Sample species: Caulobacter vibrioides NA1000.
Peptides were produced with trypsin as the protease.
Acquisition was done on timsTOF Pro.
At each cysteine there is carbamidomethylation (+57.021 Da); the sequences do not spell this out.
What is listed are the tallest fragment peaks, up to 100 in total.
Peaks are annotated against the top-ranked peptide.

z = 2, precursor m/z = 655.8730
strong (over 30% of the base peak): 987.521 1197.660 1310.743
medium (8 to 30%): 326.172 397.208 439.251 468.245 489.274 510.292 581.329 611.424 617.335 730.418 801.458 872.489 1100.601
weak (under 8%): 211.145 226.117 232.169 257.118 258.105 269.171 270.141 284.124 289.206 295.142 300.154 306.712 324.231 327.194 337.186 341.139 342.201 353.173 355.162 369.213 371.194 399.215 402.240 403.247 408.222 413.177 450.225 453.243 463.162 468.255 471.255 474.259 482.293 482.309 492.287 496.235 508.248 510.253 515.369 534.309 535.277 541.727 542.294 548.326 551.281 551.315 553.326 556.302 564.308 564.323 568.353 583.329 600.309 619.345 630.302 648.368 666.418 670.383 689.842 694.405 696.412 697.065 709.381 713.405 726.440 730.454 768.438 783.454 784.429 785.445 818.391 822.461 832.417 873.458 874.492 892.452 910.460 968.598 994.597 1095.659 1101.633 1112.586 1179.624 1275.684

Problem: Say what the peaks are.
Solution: 402.240 = y3 +NLR, 489.274 = y4 +S, 617.335 = y5 +Q, 730.418 = y6 +I, 801.458 = y7 +A, 872.489 = y8 +A, 987.521 = y9 +D, 1100.601 = y10 +I, 1197.660 = y11 +P, 211.145 = b2 +LP, 324.231 = b3 +I, 439.251 = b4 +D, 510.292 = b5 +A, 581.329 = b6 +A, 694.405 = b7 +I, 822.461 = b8 +Q, 600.309 = y5-NH3, 713.405 = y6-NH3, 783.454 = y7-H2O, 784.429 = y7-NH3, 542.294 = y10-NH3++, 492.287 = b5-H2O, 482.293 = a5, 666.418 = a7, 1310.743 = precursor, 300.154 = internal IDA, 326.172 = internal PID, 371.194 = internal IDAA, 397.208 = internal PIDA, 468.245 = internal PIDAA

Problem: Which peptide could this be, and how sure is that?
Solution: LPIDAAIQSNLR
ID confidence: 0.99
Other contenders: -

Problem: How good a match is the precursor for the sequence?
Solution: From the calculated m/z, 655.8750, an error of -3.0 ppm follows.